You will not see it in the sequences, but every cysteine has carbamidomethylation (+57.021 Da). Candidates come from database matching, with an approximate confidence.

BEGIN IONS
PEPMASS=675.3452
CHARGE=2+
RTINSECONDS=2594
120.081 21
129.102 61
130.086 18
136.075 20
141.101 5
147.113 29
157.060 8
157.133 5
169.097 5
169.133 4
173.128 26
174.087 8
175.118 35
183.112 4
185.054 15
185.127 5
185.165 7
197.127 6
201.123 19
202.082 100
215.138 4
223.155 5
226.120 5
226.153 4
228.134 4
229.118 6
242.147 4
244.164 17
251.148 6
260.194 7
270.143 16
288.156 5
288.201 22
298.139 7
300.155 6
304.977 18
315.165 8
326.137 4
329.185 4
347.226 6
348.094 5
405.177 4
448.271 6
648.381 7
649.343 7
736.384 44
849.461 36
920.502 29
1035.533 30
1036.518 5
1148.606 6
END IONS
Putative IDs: {"SNLDALSSNTSLK": 0.99}
PTMs: none
Bond coverage: 10 of 12
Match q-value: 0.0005
Protein: ER membrane protein complex subunit 5 (Mmgt1, Q8K273)
Location: 110-122
Species: Mus musculus
Neutral mass: 1348.676 Da
Stretches of unproven order: S1-N2, S8-N9
Matched peaks:
| m/z | ion |
|---|---|
| 129.102 | y1-H2O |
| 130.086 | y1-NH3 |
| 147.113 | y1 |
| 157.133 | int(AL-CO) |
| 173.128 | int(LS-CO) |
| 174.087 | a2 |
| 183.112 | int(LS-H2O) |
| 185.054 | b2-NH3 |
| 185.127 | int(AL) |
| 201.123 | int(LS) |
| 202.082 | b2 |
| 228.134 | int(NL) |
| 229.118 | int(LD) |
| 260.194 | y2 |
| 270.143 | int(LSS-H2O) |
| 288.156 | int(LSS) |
| 298.139 | b3-NH3 |
| 300.155 | int(LDA) |
| 315.165 | b3 |
| 347.226 | y3 |
| 448.271 | y4 |
| 649.343 | y6 |
| 736.384 | y7 |
| 849.461 | y8 |
| 920.502 | y9 |
| 1035.533 | y10 |
| 1148.606 | y11 |

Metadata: Biological source: Mus musculus. Conditions of this sample: material: male germ cells; fraction: fraction 4. Protease for the digest: trypsin. Fragmentation was carried out by HCD, with Q Exactive HF as the instrument.